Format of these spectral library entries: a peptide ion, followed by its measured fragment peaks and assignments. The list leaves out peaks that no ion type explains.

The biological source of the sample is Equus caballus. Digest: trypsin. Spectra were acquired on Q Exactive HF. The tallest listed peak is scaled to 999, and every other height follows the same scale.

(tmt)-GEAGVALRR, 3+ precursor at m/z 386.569
725.441 ; intensité 99 y7-NH3 / 714.399 ; intensité 98 b6 / 654.404 ; intensité 194 y6-NH3 / 643.361 ; intensité 171 b5 / 615.366 ; intensité 140 a5
597.383 ; intensité 72 y5-NH3 / 544.293 ; intensité 999 b4 / 516.298 ; intensité 99 a4 / 515.342 ; intensité 100 y4 / 498.314 ; intensité 576 y4-NH3
487.271 ; intensité 325 b3 / 459.276 ; intensité 77 a3 / 444.304 ; intensité 46 y3 / 436.260 ; intensité 42 y8++ / 427.277 ; intensité 232 y3-NH3
416.234 ; intensité 475 b2 / 388.239 ; intensité 165 a2 / 371.738 ; intensité 255 y7++ / 341.230 ; intensité 50 internal ALR / 336.219 ; intensité 36 y6++
331.220 ; intensité 36 y2 / 314.193 ; intensité 101 y2-NH3 / 287.191 ; intensité 99 b1 / 258.174 ; intensité 70 y4++ / 258.108 ; intensité 46 internal EAG
230.170 ; intensité 458 cleaved tag / 228.134 ; intensité 52 internal AGV / 185.128 ; intensité 37 internal AL / 175.119 ; intensité 898 y1 / 158.092 ; intensité 109 y1-NH3
157.133 ; intensité 55 internal AL-CO / 157.108 ; intensité 65 y1-H2O / 112.087 ; intensité 192 R-NH3 immonium
Certainty: 99%

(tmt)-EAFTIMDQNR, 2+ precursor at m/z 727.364
1095.524 ; intensité 200 y9 / 1037.517 ; intensité 241 b7 / 1024.487 ; intensité 85 y8 / 922.488 ; intensité 79 b6 / 877.418 ; intensité 117 y7
791.450 ; intensité 280 b5 / 776.370 ; intensité 70 y6 / 773.440 ; intensité 124 b5-H2O / 763.455 ; intensité 74 a5 / 678.365 ; intensité 520 b4
663.288 ; intensité 69 y5 / 660.355 ; intensité 182 b4-H2O / 650.370 ; intensité 71 a4 / 577.318 ; intensité 335 b3 / 549.323 ; intensité 95 a3
532.247 ; intensité 69 y4 / 515.220 ; intensité 55 y4-NH3 / 430.249 ; intensité 359 b2 / 417.220 ; intensité 999 y3 / 402.255 ; intensité 125 a2
400.193 ; intensité 153 y3-NH3 / 399.209 ; intensité 105 y3-H2O / 375.132 ; intensité 46 internal MDQ / 359.212 ; intensité 507 b1 / 331.217 ; intensité 313 a1
320.160 ; intensité 51 internal AFT / 289.162 ; intensité 84 y2 / 272.135 ; intensité 162 y2-NH3 / 247.074 ; intensité 47 internal MD / 244.093 ; intensité 83 internal DQ
230.170 ; intensité 785 cleaved tag / 215.139 ; intensité 42 internal TI / 175.119 ; intensité 565 y1 / 158.092 ; intensité 168 y1-NH3 / 120.081 ; intensité 83 F immonium
112.087 ; intensité 94 R-NH3 immonium
Certainty: 99%

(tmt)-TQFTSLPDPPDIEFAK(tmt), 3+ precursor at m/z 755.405
1145.642 ; intensité 94 y8 / 1119.588 ; intensité 260 b8 / 1048.586 ; intensité 197 y7 / 951.537 ; intensité 104 y6 / 907.508 ; intensité 219 b6
889.498 ; intensité 148 b6-H2O / 879.512 ; intensité 154 a6 / 836.507 ; intensité 173 y5 / 794.424 ; intensité 513 b5 / 776.413 ; intensité 356 b5-H2O
766.428 ; intensité 144 a5 / 723.423 ; intensité 397 y4 / 707.392 ; intensité 281 b4 / 689.379 ; intensité 79 b4-H2O / 606.344 ; intensité 220 b3
594.381 ; intensité 561 y3 / 578.349 ; intensité 89 a3 / 573.323 ; intensité 405 y8++ / 552.266 ; intensité 102 internal PPDIE / 459.276 ; intensité 328 b2
455.212 ; intensité 73 internal PDIE / 447.312 ; intensité 543 y2 / 423.223 ; intensité 111 internal LPDP / 376.275 ; intensité 886 y1 / 331.217 ; intensité 107 b1
326.171 ; intensité 172 internal LPD / 310.139 ; intensité 577 internal PDP / 230.170 ; intensité 999 cleaved tag / 120.081 ; intensité 455 F immonium
Certainty: 99%